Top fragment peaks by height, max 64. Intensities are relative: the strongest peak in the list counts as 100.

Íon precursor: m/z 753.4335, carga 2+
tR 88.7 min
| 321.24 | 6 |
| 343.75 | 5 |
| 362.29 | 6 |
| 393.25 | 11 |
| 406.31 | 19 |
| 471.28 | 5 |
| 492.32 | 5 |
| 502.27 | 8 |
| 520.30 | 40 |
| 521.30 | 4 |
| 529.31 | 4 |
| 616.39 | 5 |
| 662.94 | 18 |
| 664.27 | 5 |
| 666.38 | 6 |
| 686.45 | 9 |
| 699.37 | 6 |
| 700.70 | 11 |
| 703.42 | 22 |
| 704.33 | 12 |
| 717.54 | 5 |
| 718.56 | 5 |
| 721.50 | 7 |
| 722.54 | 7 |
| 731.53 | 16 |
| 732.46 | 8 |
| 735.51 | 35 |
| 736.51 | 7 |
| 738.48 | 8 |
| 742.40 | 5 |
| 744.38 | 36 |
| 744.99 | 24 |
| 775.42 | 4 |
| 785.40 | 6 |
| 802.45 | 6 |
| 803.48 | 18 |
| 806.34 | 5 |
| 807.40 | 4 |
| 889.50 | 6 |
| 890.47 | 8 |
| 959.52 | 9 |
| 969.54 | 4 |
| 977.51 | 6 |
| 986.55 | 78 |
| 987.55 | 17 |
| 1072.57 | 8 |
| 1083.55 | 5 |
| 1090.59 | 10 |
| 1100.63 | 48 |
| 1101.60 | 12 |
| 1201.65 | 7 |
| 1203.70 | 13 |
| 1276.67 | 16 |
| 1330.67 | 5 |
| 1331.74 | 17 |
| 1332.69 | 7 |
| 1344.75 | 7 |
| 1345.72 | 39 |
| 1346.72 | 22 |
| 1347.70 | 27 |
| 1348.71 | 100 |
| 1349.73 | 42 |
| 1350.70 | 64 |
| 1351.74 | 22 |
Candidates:
#1 (tmtpro)-TNPSVSSLLQR: almost certain, 99%
PTMs: a TMTpro tag on the N-terminus; Formula: C58[13C]7H113N17[15N]2O21; Intensity explained: 42%; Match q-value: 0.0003; Order not shown by the fragments: none
Fragment annotation:
| 321.24 | 6 | [?]
| 343.75 | 5 | [?]
| 362.29 | 6 | [?]
| 393.25 | 11 | [?]
| 406.31 | 19 | [b1]
| 471.28 | 5 | [?]
| 492.32 | 5 | [a2]
| 502.27 | 8 | [b2-H2O]
| 520.30 | 40 | [b2]
| 521.30 | 4 | [b2 13C]
| 529.31 | 4 | [y4]
| 616.39 | 5 | [y5]
| 662.94 | 18 | [?]
| 664.27 | 5 | [?]
| 666.38 | 6 | [?]
| 686.45 | 9 | [b4-H2O or y6-NH3]
| 699.37 | 6 | [?]
| 700.70 | 11 | [?]
| 703.42 | 22 | [y6]
| 704.33 | 12 | [?]
| 717.54 | 5 | [?]
| 718.56 | 5 | [?]
| 721.50 | 7 | [?]
| 722.54 | 7 | [?]
| 731.53 | 16 | [?]
| 732.46 | 8 | [?]
| 735.51 | 35 | [?]
| 736.51 | 7 | [?]
| 738.48 | 8 | [?]
| 742.40 | 5 | [?]
| 744.38 | 36 | [parent-H2O^2+]
| 744.99 | 24 | [?]
| 775.42 | 4 | [?]
| 785.40 | 6 | [?]
| 802.45 | 6 | [y7]
| 803.48 | 18 | [b5]
| 806.34 | 5 | [?]
| 807.40 | 4 | [?]
| 889.50 | 6 | [y8]
| 890.47 | 8 | [b6]
| 959.52 | 9 | [b7-H2O]
| 969.54 | 4 | [y9-NH3]
| 977.51 | 6 | [b7]
| 986.55 | 78 | [y9]
| 987.55 | 17 | [y9 13C]
| 1072.57 | 8 | [b8-H2O]
| 1083.55 | 5 | [y10-NH3]
| 1090.59 | 10 | [b8]
| 1100.63 | 48 | [y10]
| 1101.60 | 12 | [y10 13C]
| 1201.65 | 7 | [?]
| 1203.70 | 13 | [b9]
| 1276.67 | 16 | [?]
| 1330.67 | 5 | [?]
| 1331.74 | 17 | [b10]
| 1332.69 | 7 | [b10 13C]
| 1344.75 | 7 | [?]
| 1345.72 | 39 | [?]
| 1346.72 | 22 | [?]
| 1347.70 | 27 | [?]
| 1348.71 | 100 | [?]
| 1349.73 | 42 | [?]
| 1350.70 | 64 | [?]
| 1351.74 | 22 | [?]

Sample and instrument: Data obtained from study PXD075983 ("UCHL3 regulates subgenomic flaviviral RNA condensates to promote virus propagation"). The sample comes from Homo sapiens. The sample: strain: HEK293; material: streptavidin pulldown of cell lysate; extract: biotinylated proteins (BASU proximity labelling, streptavidin enrichment); mixed conditions: ZIKV sfRNA-BoxB or control RNA motif, Zika virus or mock infection. Proteins were cut into peptides with trypsin. Spectra were recorded on Q Exactive HF using CID fragmentation. Fragment m/z values are accurate only to about 0.5.